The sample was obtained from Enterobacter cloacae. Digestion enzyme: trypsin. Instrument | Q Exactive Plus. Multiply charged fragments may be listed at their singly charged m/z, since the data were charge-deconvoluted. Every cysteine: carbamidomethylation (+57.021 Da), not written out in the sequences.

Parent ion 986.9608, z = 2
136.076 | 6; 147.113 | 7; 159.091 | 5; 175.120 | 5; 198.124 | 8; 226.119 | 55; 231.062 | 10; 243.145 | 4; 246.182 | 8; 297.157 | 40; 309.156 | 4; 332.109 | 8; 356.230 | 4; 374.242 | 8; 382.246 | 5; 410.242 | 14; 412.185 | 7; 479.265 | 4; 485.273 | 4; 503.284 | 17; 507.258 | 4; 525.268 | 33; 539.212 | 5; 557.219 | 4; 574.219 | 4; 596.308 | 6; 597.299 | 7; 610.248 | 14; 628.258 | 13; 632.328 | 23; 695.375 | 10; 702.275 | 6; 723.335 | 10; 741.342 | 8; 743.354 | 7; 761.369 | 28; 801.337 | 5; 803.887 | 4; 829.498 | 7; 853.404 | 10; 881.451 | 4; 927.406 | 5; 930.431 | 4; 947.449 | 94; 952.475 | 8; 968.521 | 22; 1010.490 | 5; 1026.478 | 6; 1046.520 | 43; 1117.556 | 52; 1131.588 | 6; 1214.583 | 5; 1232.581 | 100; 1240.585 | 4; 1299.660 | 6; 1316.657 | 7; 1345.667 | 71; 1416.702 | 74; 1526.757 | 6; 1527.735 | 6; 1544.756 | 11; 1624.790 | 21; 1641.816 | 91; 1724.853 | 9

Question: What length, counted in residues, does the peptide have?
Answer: Residue count: 17.

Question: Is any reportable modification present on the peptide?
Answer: The answer is no.

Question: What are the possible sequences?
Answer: DDTPQALDAVWEEEQVK (very strong, 99%)

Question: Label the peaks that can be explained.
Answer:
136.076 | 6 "?"; 147.113 | 7 "y1"; 159.091 | 5 "immonium W"; 175.120 | 5 "?"; 198.124 | 8 "internal-PQ-CO"; 226.119 | 55 "internal-PQ"; 231.062 | 10 "b2"; 243.145 | 4 "?"; 246.182 | 8 "y2"; 297.157 | 40 "internal-PQA"; 309.156 | 4 "?"; 332.109 | 8 "b3"; 356.230 | 4 "y3-H2O"; 374.242 | 8 "y3"; 382.246 | 5 "?"; 410.242 | 14 "internal-PQAL"; 412.185 | 7 "?"; 479.265 | 4 "?"; 485.273 | 4 "y4-H2O"; 503.284 | 17 "y4"; 507.258 | 4 "?"; 525.268 | 33 "internal-PQALD"; 539.212 | 5 "b5-H2O"; 557.219 | 4 "b5"; 574.219 | 4 "internal-WEEE"; 596.308 | 6 "internal-PQALDA"; 597.299 | 7 "?"; 610.248 | 14 "b6-H2O"; 628.258 | 13 "b6"; 632.328 | 23 "y5"; 695.375 | 10 "?"; 702.275 | 6 "?"; 723.335 | 10 "b7-H2O"; 741.342 | 8 "b7"; 743.354 | 7 "y6-H2O"; 761.369 | 28 "y6"; 801.337 | 5 "?"; 803.887 | 4 "?"; 829.498 | 7 "?"; 853.404 | 10 "?"; 881.451 | 4 "?"; 927.406 | 5 "b9"; 930.431 | 4 "?"; 947.449 | 94 "y7"; 952.475 | 8 "?"; 968.521 | 22 "?"; 1010.490 | 5 "?"; 1026.478 | 6 "b10"; 1046.520 | 43 "y8"; 1117.556 | 52 "y9"; 1131.588 | 6 "?"; 1214.583 | 5 "?"; 1232.581 | 100 "y10"; 1240.585 | 4 "?"; 1299.660 | 6 "?"; 1316.657 | 7 "?"; 1345.667 | 71 "y11"; 1416.702 | 74 "y12"; 1526.757 | 6 "y13-H2O"; 1527.735 | 6 "y13-NH3"; 1544.756 | 11 "y13"; 1624.790 | 21 "y14-NH3"; 1641.816 | 91 "y14"; 1724.853 | 9 "y15-H2O"

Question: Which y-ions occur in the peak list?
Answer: y1, y2, y3, y4, y5, y6, y7, y8, y9, y10, y11, y12, y13 and y14.

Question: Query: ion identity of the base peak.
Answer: m/z 1232.581 represents y10, namely the last 10 residues (DAVWEEEQVK), charge 1+.

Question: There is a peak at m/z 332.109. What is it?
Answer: At m/z 332.109 the ion is b3, which denotes the first 3 residues (DDT), charge 1+.

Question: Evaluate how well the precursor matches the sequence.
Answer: Theory gives m/z 986.9604; the error is then +0.4 ppm.